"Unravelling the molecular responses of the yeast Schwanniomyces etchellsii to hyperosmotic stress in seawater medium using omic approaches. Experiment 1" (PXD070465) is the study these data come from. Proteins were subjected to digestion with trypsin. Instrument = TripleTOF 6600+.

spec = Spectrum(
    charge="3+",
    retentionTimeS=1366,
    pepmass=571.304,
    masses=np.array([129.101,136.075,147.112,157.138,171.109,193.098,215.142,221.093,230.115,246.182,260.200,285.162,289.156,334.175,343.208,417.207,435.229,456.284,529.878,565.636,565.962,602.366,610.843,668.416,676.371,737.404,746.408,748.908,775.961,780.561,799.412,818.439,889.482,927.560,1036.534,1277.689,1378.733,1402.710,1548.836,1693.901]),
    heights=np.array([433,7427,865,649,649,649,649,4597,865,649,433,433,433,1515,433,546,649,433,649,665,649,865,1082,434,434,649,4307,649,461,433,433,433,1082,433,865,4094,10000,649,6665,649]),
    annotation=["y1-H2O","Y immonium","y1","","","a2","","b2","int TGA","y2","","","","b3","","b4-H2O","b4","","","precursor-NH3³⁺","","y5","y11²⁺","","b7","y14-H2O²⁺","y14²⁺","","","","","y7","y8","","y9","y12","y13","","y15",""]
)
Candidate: YGLTGAIFATDREAVK
Confidence in the match: 99%
Modifications: none | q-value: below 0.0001 | Neutral mass: 1710.890 Da